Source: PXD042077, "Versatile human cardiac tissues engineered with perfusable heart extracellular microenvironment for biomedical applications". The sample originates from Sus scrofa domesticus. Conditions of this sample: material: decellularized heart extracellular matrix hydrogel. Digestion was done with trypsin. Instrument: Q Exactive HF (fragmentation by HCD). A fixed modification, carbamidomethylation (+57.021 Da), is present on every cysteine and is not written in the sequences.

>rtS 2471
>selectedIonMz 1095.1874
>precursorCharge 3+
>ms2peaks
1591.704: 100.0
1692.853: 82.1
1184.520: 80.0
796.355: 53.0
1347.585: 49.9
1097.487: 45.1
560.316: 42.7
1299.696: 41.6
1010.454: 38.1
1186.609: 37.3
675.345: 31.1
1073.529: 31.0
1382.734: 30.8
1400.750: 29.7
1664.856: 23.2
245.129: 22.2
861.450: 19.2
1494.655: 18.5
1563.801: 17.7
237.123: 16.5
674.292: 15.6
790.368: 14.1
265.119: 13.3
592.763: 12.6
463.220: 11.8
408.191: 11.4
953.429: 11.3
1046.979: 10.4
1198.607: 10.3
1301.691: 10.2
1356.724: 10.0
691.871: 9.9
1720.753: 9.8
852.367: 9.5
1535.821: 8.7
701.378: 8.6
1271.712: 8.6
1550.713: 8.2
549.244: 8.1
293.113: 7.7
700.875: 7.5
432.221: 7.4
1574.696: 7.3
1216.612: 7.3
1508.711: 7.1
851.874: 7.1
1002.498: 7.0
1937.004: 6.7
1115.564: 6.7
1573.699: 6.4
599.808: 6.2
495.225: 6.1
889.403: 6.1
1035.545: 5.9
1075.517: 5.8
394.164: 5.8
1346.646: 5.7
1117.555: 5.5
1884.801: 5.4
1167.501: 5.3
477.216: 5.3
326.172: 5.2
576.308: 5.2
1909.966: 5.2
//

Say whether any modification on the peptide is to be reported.
None to report.

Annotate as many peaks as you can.
y3: 432.221
y4: 560.316
y5: 675.345
y6: 790.368
y7: 953.429
y7++: 477.216
y8: 1010.454
y9: 1097.487
y9++: 549.244
y10: 1184.520
y10++: 592.763
y11: 1347.585
y11++: 674.292
y12: 1494.655
y13: 1591.704
y13++: 796.355
y14: 1720.753
b4: 463.220
b5: 576.308
b7: 861.450
b9: 1073.529
b10: 1186.609
b11: 1299.696
b12: 1400.750
b12++: 700.875
b13: 1563.801
b14: 1692.853
y10-NH3: 1167.501
y13-H2O: 1573.699
y13-NH3: 1574.696
y14-H2O++: 851.874
y14-NH3++: 852.367
b12-H2O: 1382.734
b12-H2O++: 691.871
a13: 1535.821
a14: 1664.856
internal-TY-CO: 237.123
internal-PF: 245.129
internal-TY: 265.119
internal-YE: 293.113
internal-PDL: 326.172
internal-TYE: 394.164
internal-PFY: 408.191
internal-PFYS: 495.225
b12++ 13C: 701.378

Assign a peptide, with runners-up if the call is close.
#1 AIYDIERPDLITYEPFYSSGYDDKQER	0.99

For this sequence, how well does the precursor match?
The m/z should be 1095.1858 in theory, so the error is +1.4 ppm.

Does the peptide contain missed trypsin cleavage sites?
Cleavage was missed after K24, for a total of 1.